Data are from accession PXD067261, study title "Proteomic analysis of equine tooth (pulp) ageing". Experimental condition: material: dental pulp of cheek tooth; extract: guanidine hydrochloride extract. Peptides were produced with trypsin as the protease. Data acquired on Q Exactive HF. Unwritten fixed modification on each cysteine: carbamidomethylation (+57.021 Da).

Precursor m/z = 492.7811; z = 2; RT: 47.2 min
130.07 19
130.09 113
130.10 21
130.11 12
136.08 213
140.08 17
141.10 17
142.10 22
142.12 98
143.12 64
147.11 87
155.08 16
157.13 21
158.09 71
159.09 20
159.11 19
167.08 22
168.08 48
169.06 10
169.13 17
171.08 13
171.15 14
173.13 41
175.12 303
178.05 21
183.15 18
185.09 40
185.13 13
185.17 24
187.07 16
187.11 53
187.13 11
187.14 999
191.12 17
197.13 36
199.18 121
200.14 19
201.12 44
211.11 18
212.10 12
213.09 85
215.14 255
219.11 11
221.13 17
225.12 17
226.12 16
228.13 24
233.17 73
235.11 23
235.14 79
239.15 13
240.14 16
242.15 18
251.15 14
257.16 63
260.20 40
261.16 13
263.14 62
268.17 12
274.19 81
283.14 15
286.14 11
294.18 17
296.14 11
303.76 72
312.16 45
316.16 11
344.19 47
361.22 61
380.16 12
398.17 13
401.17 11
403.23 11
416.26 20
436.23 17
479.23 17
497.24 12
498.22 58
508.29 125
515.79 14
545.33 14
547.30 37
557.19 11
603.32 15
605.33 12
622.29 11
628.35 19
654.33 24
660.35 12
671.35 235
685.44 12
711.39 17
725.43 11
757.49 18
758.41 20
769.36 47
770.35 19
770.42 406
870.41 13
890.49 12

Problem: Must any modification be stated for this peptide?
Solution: None to report.

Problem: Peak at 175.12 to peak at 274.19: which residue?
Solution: Spacing 99.07 -> valine (V), residue mass 99.07.

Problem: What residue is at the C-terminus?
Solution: Arginine, symbol R.

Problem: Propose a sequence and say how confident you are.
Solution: TIVYFSVR
Posterior probability: 99%

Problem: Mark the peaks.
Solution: 175.12 (y1) | 274.19 (y2) | 361.22 (y3) | 508.29 (y4) | 671.35 (y5) | 770.42 (y6) | 215.14 (b2) | 158.09 (y1-NH3) | 257.16 (y2-NH3) | 344.19 (y3-NH3) | 654.33 (y5-NH3) | 197.13 (b2-H2O) | 187.14 (a2) | 159.11 (internal SV-CO) | 187.11 (internal SV) | 235.11 (internal FS) | 235.14 (internal VY-CO) | 263.14 (internal VY) | 380.16 (internal YFS-H2O) | 398.17 (internal YFS) | 497.24 (internal VYFS) | 136.08 (immonium Y)

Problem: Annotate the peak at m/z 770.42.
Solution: The identity of the m/z 770.42 peak is y6: the last 6 residues (VYFSVR), charge 1+.